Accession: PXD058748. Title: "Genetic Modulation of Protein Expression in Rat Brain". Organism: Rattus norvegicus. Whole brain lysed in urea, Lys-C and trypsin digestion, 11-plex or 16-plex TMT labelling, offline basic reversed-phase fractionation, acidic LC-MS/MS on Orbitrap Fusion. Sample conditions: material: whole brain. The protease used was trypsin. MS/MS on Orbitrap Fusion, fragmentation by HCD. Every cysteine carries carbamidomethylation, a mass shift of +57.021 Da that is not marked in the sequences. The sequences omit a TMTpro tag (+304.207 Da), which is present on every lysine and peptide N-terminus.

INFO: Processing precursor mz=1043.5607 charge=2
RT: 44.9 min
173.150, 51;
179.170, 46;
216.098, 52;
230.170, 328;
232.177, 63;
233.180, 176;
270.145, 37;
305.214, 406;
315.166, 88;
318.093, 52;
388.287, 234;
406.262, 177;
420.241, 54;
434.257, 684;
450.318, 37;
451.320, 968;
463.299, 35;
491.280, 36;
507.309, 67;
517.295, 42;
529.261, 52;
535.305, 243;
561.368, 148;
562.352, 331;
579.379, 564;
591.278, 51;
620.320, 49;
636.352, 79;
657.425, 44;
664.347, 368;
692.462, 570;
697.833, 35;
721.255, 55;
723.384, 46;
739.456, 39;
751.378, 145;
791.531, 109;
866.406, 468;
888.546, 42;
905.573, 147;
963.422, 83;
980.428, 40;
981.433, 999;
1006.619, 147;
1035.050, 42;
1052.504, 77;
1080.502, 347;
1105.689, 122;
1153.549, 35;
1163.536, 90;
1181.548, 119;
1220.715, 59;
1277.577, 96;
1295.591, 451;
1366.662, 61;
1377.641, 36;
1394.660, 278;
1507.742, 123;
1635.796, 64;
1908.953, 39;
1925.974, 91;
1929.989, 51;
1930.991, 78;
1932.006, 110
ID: ETESDDVTNVIQK (confidence 99%)
PTMs: only the fixed ones; Formula: C76[13C]14H150N18[15N]4O33; Calculated monoisotopic mass: 2085.1087 Da; Precursor mass error: -0.9 ppm; Intensity explained: 83%; Cleavages seen: 12 of 12; Measured neutral mass: 2085.107 Da; Residues whose order the peaks leave open: none
Fragment ions: 216.098: int(TN), 305.214: intact tag, 315.166: int(VTN), 318.093: int(SDD), 406.262: a1, 434.257: b1, 451.320: y1, 507.309: a2, 517.295: b2-18, 535.305: b2, 561.368: y2-18, 562.352: y2-17, 579.379: y2, 636.352: a3, 664.347: b3, 692.462: y3, 723.384: a4, 751.378: b4, 791.531: y4, 866.406: b5, 888.546: y5-17, 905.573: y5, 963.422: b6-18, 981.433: b6, 1006.619: y6, 1035.050: precursor-17^2, 1052.504: a7, 1080.502: b7, 1105.689: y7, 1153.549: a8, 1163.536: b8-18, 1181.548: b8, 1220.715: y8, 1277.577: b9-18, 1295.591: b9, 1366.662: a10, 1377.641: b10-17, 1394.660: b10, 1507.742: b11, 1635.796: b12